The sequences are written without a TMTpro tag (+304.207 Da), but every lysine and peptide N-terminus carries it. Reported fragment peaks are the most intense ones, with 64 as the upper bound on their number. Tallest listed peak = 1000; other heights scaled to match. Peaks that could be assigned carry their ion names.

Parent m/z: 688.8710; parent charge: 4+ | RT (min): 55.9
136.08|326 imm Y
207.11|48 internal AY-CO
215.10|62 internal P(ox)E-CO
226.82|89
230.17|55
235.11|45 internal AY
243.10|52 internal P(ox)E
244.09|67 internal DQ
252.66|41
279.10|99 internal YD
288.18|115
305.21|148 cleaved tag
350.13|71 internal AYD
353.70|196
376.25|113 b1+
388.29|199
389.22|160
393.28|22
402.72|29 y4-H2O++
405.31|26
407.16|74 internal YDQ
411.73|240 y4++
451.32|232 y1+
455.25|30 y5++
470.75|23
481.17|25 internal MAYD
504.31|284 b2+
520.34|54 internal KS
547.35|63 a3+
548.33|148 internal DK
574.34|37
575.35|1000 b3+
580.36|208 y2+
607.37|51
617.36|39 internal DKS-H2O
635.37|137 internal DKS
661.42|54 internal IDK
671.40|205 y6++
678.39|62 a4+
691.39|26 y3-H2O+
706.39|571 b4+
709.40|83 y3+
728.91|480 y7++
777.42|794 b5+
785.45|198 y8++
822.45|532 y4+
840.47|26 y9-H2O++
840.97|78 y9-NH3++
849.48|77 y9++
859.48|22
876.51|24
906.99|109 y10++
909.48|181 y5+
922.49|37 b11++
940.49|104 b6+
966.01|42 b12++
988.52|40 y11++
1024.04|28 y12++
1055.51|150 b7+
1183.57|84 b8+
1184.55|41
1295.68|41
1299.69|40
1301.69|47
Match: AQAMAYDQIDKSP(ox)EEK 99%
PTMs: oxidation on P13; Molecular formula: C101[13C]21H197N23[15N]6O39S; Theoretical neutral mass: 2751.4571 Da; Precursor mass error: -0.8 ppm; Explained intensity: 86%; Bonds covered: 15 of 15; Protein match: Elongation factor Tu (tuf, Q6MJ00); Protein positions: 42-57; Observed mass: 2751.455 Da; Order taken from the database: none

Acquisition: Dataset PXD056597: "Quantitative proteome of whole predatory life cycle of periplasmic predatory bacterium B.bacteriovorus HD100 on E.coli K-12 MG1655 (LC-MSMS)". The origin of the sample is Bdellovibrio bacteriovorus HD100. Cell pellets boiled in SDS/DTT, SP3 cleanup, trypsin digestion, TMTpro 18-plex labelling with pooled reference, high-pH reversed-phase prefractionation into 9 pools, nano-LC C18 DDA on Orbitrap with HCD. Experimental condition: strain: HD100 and K-12 MG1655; material: cell pellet; genotype: wild type; medium: Ca/HEPES buffer. Proteins were subjected to digestion with trypsin. For these measurements the instrument was Orbitrap Fusion Lumos.